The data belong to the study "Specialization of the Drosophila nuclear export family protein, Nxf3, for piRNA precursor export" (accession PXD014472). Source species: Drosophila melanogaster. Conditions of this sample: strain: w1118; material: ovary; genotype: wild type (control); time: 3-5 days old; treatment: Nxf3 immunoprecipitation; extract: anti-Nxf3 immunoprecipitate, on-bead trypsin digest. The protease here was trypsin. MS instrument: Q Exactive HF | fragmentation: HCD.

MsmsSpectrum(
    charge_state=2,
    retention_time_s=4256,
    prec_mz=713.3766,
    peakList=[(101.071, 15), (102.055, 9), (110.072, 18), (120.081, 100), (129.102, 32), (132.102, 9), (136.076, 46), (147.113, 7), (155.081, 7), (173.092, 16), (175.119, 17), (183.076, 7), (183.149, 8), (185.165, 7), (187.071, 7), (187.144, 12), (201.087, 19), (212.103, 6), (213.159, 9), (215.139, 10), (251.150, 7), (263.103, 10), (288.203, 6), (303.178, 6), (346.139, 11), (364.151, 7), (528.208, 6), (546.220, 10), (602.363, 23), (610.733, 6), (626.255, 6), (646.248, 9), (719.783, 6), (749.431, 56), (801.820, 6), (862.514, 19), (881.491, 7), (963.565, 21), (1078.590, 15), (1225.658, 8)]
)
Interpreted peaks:
| m/z | ion |
|---|---|
| 175.12 | y1+ |
| 288.20 | y2+ |
| 602.36 | y5+ |
| 749.43 | y6+ |
| 862.51 | y7+ |
| 963.57 | y8+ |
| 1078.59 | y9+ |
| 1225.66 | y10+ |
| 201.09 | b2+ |
| 183.08 | b2-H2O+ |
| 546.22 | b5-H2O+ |
| 102.06 | a1+ |
| 173.09 | a2+ |
| 185.17 | internal VL-CO |
| 187.14 | internal TI-CO |
| 213.16 | internal VL |
| 215.14 | internal TI |
| 263.10 | internal FD |
| 346.14 | internal FDT-H2O |
| 364.15 | internal FDT |
| 101.07 | Imm-Q |
| 120.08 | Imm-F |
Possible sequences:
* EAFDTIFSQVLR - 99%
Molecular formula: C65H100N16O20 | Calculated monoisotopic mass: 1424.7300 Da | Bond coverage: 8 of 11 | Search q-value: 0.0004 | Protein's organism: Drosophila melanogaster | Residues whose order the peaks leave open: E1-A2, S8-V10